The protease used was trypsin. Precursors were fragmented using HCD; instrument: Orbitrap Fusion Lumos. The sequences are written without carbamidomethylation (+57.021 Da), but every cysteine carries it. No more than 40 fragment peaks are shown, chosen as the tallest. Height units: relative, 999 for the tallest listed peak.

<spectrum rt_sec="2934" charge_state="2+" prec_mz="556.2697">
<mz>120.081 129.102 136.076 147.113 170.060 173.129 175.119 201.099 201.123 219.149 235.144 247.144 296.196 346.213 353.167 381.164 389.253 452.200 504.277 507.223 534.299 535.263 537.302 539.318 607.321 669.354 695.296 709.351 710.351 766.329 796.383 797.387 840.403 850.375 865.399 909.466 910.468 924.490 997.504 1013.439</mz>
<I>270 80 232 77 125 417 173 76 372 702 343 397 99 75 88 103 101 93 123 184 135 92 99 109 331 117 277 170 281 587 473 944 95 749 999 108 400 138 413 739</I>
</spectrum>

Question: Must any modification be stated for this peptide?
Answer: The answer is no.

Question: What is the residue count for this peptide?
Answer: The peptide is 9 residues long.

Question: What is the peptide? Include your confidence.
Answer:
- FVVACSSWR, probability 99%

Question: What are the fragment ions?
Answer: [(120.081, "Imm-F"), (175.119, "y1"), (219.149, "a2"), (247.144, "b2"), (346.213, "b3"), (535.263, "y4"), (695.296, "y5"), (766.329, "y6"), (865.399, "y7")]
Likely co-fragmented peptide: LSISGDYNLK, charge 2, m/z 555.29; its peaks: y1 147.113, b2 201.123, y4 537.302, y6 709.351, y7 796.383, y8 909.466